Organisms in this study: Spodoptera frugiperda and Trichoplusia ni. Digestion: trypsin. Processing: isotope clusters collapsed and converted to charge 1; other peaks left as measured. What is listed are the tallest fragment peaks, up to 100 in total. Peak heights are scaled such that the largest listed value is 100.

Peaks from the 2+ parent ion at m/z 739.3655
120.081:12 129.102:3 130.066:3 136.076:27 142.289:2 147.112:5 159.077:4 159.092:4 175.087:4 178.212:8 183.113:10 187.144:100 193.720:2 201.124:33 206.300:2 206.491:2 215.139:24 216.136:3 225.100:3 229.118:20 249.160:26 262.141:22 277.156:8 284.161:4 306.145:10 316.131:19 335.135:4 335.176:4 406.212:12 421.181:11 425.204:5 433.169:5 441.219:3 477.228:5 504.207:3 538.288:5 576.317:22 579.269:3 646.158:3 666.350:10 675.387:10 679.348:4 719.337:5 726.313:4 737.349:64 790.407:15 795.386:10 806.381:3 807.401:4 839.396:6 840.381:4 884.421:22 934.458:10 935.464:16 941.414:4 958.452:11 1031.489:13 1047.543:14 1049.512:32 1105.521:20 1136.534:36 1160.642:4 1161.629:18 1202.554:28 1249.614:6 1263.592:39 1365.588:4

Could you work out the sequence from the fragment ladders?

Since the precursor at m/z 739.3655 has charge 2+, its neutral mass is 1476.716 Da.

From a start of water plus a proton (19.018), the y ions read from the C-terminal end:
y1 147.112: +128.094 = K
y2 262.141: +115.029 = possibly D
y3 425.204: +163.063 = Y
y4 538.288: +113.084 = L/I
y5 666.350: +128.062 = Q
y6 795.386: +129.036 = E
y7 958.452: +163.066 = Y
y8 1105.521: +147.069 = F
y10 1263.592: +158.071 = a mass that would fit A + S, or G + T
Subtracting the last y ion from MH+: 214.13 = a mass that would fit L/I + T

What the steps support is [214.13][158.071]FYEQLY[115.029]K; they leave the rest open. L stands for leucine or isoleucine, which have the same mass.

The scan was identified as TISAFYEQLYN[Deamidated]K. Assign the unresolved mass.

TI weighs 214.132, for the gap of 214.13.
SA weighs 158.069, for the gap of 158.071.
N[Deamidated] weighs 115.027, for the gap of 115.029.
Its calculated mass is 1476.714 Da, and the precursor gives 1476.716.

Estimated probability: 99%
Annotation:
m/z 147.112: y1
m/z 262.141: y2
m/z 425.204: y3
m/z 538.288: y4
m/z 666.350: y5
m/z 795.386: y6
m/z 958.452: y7
m/z 1105.521: y8
m/z 1263.592: y10
m/z 215.139: b2
m/z 129.102: y1-H2O
m/z 284.161: b3-H2O
m/z 187.144: a2
m/z 306.145: int SAF
m/z 120.081: imm(F)
m/z 136.076: imm(Y)